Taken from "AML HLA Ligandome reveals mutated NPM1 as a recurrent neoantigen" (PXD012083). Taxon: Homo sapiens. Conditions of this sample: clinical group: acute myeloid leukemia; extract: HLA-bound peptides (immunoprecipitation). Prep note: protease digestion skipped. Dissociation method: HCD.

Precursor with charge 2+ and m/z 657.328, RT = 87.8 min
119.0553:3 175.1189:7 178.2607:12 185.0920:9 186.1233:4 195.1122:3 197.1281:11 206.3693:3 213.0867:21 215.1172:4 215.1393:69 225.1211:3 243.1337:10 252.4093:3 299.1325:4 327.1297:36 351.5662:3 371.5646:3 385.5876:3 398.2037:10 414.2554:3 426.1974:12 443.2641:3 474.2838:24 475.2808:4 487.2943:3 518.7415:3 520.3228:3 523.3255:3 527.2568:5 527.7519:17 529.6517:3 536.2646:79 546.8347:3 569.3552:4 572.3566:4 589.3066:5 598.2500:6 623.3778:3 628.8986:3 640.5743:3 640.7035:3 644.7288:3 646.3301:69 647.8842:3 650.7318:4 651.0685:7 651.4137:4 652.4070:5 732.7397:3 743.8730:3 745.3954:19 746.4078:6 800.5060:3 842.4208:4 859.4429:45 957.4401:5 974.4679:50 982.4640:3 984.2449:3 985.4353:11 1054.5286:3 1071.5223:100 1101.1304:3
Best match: EIPDNVGDWLR (99%)
PTMs: none; Monoisotopic mass: 1312.6412 Da; Bond coverage: 8 of 10; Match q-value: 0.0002; Source protein: Mitochondrial import receptor subunit TOM6 homolog (TOMM6, Q96B49); Location: 19-29; Taxon: Homo sapiens; Precursor neutral mass: 1312.641 Da; Order not fixed by the main ion series: E1-I2, W9-L10
Peaks accounted for:
119.0553 3 none
175.1189 7 y(1)
178.2607 12 none
185.0920 9 internal-PD-28
186.1233 4 none
195.1122 3 none
197.1281 11 none
206.3693 3 none
213.0867 21 internal-PD
215.1172 4 none
215.1393 69 a(2)
225.1211 3 b(2)-18
243.1337 10 b(2)
252.4093 3 none
299.1325 4 none
327.1297 36 internal-PDN
351.5662 3 none
371.5646 3 none
385.5876 3 none
398.2037 10 none
414.2554 3 none
426.1974 12 internal-PDNV
443.2641 3 none
474.2838 24 y(3)
475.2808 4 none
487.2943 3 none
518.7415 3 none
520.3228 3 none
523.3255 3 none
527.2568 5 y(9)-18(2+)
527.7519 17 y(9)-17(2+)
529.6517 3 none
536.2646 79 y(9)(2+)
546.8347 3 none
569.3552 4 none
572.3566 4 none
589.3066 5 y(4)
598.2500 6 internal-PDNVGD
623.3778 3 none
628.8986 3 none
640.5743 3 none
640.7035 3 none
644.7288 3 none
646.3301 69 y(5)
647.8842 3 none
650.7318 4 none
651.0685 7 none
651.4137 4 none
652.4070 5 none
732.7397 3 none
743.8730 3 none
745.3954 19 y(6)
746.4078 6 none
800.5060 3 none
842.4208 4 y(7)-17
859.4429 45 y(7)
957.4401 5 y(8)-17
974.4679 50 y(8)
982.4640 3 none
984.2449 3 none
985.4353 11 none
1054.5286 3 none
1071.5223 100 y(9)
1101.1304 3 none